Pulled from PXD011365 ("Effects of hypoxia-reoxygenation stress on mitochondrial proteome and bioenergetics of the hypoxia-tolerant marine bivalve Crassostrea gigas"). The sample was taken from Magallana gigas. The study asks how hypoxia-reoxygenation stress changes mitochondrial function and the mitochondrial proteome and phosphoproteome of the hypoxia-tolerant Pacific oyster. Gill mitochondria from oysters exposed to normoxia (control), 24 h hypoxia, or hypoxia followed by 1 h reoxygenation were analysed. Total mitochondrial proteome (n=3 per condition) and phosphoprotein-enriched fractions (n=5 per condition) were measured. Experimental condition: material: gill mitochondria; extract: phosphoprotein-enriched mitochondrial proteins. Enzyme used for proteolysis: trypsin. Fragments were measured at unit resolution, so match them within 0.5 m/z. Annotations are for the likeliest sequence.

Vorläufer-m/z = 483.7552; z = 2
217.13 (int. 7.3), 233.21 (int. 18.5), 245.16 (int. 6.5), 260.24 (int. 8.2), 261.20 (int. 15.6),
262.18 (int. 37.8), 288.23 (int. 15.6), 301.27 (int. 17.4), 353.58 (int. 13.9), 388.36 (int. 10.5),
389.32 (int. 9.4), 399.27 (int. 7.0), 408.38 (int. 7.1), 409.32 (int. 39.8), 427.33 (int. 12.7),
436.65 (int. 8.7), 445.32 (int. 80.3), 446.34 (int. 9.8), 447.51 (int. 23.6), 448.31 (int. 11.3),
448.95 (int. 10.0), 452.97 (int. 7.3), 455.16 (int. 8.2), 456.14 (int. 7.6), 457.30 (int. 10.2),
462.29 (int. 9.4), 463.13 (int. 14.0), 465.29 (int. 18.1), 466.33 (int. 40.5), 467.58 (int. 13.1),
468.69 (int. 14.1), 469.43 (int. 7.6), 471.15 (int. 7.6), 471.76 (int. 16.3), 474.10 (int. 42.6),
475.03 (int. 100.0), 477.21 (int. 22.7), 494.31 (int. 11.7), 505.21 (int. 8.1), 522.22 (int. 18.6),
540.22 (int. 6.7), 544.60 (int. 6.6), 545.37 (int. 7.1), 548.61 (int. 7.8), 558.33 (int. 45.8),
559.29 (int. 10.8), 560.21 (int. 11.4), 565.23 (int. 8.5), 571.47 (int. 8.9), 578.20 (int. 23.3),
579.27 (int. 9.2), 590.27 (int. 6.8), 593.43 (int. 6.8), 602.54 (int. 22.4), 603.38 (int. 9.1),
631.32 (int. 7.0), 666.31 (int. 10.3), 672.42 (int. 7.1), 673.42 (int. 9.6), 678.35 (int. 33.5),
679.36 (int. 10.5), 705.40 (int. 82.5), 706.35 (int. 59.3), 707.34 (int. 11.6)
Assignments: {"y3 +PGK": 301.27, "y4 +S": 388.36, "y5 +G": 445.32, "y6 +L": 558.33, "y7 +F": 705.40, "b2 +FN": 262.18, "b3 +F": 409.32, "b6 +LGS": 666.31, "y5-H2O": 427.33, "b2-NH3": 245.16, "precursor-H2O++": 475.03, "y5 M+1": 446.34, "y6 M+1": 559.29}
Match: FNFLGSPGK (firm)
PTMs: none
Chemical formula: C46H67N11O12
Theoretical neutral mass: 965.4971 Da
Backbone bonds with an ion: 5 of 8
Order not shown by the fragments: F1-N2, P7-K9